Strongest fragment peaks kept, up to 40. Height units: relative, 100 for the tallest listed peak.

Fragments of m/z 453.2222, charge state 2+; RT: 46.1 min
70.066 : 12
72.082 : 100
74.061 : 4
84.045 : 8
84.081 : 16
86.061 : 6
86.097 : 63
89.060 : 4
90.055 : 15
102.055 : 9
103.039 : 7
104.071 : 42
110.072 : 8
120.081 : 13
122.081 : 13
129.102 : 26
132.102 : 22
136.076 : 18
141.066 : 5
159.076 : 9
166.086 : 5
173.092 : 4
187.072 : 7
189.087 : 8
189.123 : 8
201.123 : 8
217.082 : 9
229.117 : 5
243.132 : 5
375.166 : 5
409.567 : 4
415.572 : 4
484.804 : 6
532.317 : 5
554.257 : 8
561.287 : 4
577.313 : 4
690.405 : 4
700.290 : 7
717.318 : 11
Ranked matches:
#1 VENPGGYVA (0.95)
PTMs: none | Precursor mass error: +0.9 ppm | Backbone bonds with an ion: 4 of 8 | Organism: Homo sapiens
Explained peaks: 70.07 = imm P, 72.08 = imm V, 84.05 = imm E-H2O, 90.06 = y(1), 102.06 = imm E, 136.08 = imm Y, 189.12 = y(2), 201.12 = a(2), 229.12 = b(2), 375.17 = int. PGGY, 554.26 = b(6), 700.29 = b(7)-NH3, 717.32 = b(7)

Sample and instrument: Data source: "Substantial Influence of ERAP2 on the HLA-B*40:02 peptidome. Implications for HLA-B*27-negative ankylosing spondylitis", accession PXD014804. The sample material stems from Homo sapiens. Recorded for this sample: strain: HMy2.C1R transfected with HLA-B*40:02; material: B lymphoblastoid cells; extract: HLA class I-bound peptides (W6/32 immunoaffinity, acid elution). No digest: the peptides were measured without adding a protease. Acquisition details: instrument Q Exactive, fragmentation HCD.